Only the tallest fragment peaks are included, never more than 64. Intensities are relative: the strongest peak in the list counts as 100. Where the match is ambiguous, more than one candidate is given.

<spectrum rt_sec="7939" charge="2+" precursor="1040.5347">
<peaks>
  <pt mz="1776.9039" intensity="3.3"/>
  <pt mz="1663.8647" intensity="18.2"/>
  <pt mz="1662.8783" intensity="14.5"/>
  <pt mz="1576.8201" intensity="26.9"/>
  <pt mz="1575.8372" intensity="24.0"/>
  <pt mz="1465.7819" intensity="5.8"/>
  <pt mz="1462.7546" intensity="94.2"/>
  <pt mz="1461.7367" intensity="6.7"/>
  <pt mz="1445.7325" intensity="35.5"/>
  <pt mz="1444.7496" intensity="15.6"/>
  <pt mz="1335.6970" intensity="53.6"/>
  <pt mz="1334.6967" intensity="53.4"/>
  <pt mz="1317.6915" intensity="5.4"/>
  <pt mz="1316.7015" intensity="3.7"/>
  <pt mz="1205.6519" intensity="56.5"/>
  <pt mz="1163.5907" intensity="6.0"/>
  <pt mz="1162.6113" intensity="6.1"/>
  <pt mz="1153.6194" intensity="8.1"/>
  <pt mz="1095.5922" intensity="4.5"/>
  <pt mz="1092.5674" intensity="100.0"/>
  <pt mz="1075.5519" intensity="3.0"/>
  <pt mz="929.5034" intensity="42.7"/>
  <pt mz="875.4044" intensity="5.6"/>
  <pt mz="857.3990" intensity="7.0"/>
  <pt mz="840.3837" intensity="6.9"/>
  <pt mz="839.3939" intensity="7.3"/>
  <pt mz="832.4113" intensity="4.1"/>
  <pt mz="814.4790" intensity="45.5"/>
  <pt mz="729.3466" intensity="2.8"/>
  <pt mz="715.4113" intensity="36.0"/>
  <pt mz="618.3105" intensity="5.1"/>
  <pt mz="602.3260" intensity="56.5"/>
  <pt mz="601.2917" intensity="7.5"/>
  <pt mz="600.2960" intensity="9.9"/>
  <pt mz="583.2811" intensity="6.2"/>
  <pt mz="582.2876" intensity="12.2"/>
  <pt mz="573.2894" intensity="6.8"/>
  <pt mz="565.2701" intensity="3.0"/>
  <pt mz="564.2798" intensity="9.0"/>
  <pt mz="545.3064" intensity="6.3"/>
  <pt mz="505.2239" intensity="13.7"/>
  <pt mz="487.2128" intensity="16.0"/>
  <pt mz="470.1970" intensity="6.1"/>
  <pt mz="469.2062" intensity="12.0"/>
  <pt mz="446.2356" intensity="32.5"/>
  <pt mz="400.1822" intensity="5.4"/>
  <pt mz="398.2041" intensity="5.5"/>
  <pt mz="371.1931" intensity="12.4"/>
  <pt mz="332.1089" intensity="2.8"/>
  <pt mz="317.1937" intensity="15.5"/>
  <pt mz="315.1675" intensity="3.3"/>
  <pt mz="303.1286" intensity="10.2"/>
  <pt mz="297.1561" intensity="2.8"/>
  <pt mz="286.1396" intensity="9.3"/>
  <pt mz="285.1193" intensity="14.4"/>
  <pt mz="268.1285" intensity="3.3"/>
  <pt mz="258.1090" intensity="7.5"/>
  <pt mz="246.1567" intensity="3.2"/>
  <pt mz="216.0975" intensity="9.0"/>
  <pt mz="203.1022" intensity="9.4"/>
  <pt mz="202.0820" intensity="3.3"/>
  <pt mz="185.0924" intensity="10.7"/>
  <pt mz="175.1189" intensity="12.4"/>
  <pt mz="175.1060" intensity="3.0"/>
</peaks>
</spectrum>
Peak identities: 175.1189 [y1 +R]; 246.1567 [y2 +A]; 317.1937 [y3 +A]; 446.2356 [y4 +E]; 545.3064 [y5 +V]; 602.3260 [y6 +G]; 715.4113 [y7 +L]; 814.4790 [y8 +V]; 929.5034 [y9 +D]; 1092.5674 [y10 +Y]; 1205.6519 [y11 +I]; 1334.6967 [y12 +E]; 1462.7546 [y13 +Q]; 1575.8372 [y14 +I]; 1662.8783 [y15 +S]; 1776.9039 [y16 +N]; 203.1022 [b2 +TT]; 505.2239 [b5 +TNS]; 618.3105 [b6 +I]; 875.4044 [b8 +QE]; 1075.5519 [y10-NH3]; 1444.7496 [y13-H2O]; 1445.7325 [y13-NH3]; 185.0924 [b2-H2O]; 286.1396 [b3-H2O]; 400.1822 [b4-H2O]; 487.2128 [b5-H2O]; 600.2960 [b6-H2O]; 729.3466 [b7-NH3]; 857.3990 [b8-H2O]; 175.1060 [a2]; 202.0820 [internal NS]; 216.0975 [internal TN]; 258.1090 [internal QE]; 285.1193 [internal TNS-H2O]; 297.1561 [internal NSI-H2O]; 303.1286 [internal TNS]; 315.1675 [internal NSI]; 371.1931 [internal IQE]; 1335.6970 [y12 isotope]
Interpretation: TTTNSIQEIYDVLGVEAAR
P(correct): 0.99
Could also be: none
PTMs: none; Calculated monoisotopic mass: 2079.0484 Da; Cleavages seen: 17 of 18; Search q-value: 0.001; Precursor neutral mass: 2079.055 Da; Order not fixed by the main ion series: none

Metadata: Anaerobic 10-day cultures pelleted; PreOmics iST kit lysis, sonication, Trypsin/LysC digestion; 100 µg loaded. Label-free DDA on Q Exactive with nano- or micro-flow C18 LC, positive mode, HCD top-12/top-10. Sample conditions: organism: Methanomassiliicoccus luminyensis; strain: DSM 25720; material: cells; extract: whole cell extract; time: 10 days growth. Cleaved with trypsin. Precursors were fragmented using HCD; instrument: Q Exactive.